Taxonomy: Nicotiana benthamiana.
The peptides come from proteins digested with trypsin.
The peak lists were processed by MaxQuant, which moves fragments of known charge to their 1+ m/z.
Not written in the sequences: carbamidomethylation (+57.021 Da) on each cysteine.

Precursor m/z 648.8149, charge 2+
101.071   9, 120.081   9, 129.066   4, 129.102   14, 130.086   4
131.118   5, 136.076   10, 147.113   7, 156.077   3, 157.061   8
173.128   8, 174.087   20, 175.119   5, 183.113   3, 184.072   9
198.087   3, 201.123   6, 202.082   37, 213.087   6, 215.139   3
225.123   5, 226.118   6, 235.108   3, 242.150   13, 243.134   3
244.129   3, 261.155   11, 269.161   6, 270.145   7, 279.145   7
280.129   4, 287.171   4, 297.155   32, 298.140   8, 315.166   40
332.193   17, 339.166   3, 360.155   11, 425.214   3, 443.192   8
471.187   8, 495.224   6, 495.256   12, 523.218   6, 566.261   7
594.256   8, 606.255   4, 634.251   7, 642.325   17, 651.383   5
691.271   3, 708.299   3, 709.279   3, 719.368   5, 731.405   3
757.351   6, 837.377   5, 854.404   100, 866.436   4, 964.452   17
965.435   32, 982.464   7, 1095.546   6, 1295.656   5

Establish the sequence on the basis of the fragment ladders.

The precursor ion (m/z 648.8149, charge 2+) has a neutral mass of 1295.615 Da.

In the y series, reading runs from the C-terminus and begins at water plus a proton (19.018):
y1 147.113: +128.095 = K
y2 261.155: +114.042 = N
y3 332.193: +71.038 = A
y4 495.256: +163.063 = Y
y5 642.325: +147.069 = F
y6 757.351: +115.026 = D
y7 854.404: +97.053 = P
y8 982.464: +128.060 = Q
y9 1095.546: +113.082 = L/I
Last y ion to whole peptide (MH+): 201.08 = maybe N + S; order not shown

b series (read from the N-terminus; start 1.007, a proton):
b2 202.082: +201.075 = maybe N + S; order not shown
b3 315.166: +113.084 = L/I
b(n) 965.435: +650.269 = an unassigned stretch
MH+ minus water minus the last b ion: 313.18 = an unassigned stretch

So far the sequence reads [201.075]LQPDFYANK, with masses in place of the unread parts. Leu and Ile weigh the same, so both are written L.

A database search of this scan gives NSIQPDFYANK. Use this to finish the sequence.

201.075: NS, 201.075 by calculation
Calculated mass 1295.615 Da; observed 1295.615 Da.

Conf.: confident, 99%
Annotation:
| m/z | ion |
|---|---|
| 101.071 | Imm-Q |
| 120.081 | Imm-F |
| 129.102 | y1-H2O |
| 130.086 | y1-NH3 |
| 136.076 | Imm-Y |
| 147.113 | y1 |
| 173.128 | internal SI-CO |
| 174.087 | a2 |
| 183.113 | internal SI-H2O |
| 184.072 | b2-H2O |
| 201.123 | internal SI |
| 202.082 | b2 |
| 213.087 | internal PD |
| 226.118 | internal QP |
| 235.108 | internal YA |
| 242.150 | internal IQ |
| 244.129 | y2-NH3 |
| 261.155 | y2 |
| 287.171 | a3 |
| 297.155 | b3-H2O |
| 298.140 | b3-NH3 |
| 315.166 | b3 |
| 332.193 | y3 |
| 360.155 | internal PDF |
| 425.214 | b4-H2O |
| 495.256 | y4 |
| 523.218 | internal PDFY |
| 594.256 | internal PDFYA |
| 642.325 | y5 |
| 708.299 | internal PDFYAN |
| 757.351 | y6 |
| 837.377 | y7-NH3 |
| 854.404 | y7 |
| 964.452 | y8-H2O |
| 965.435 | b8 |
| 982.464 | y8 |
| 1095.546 | y9 |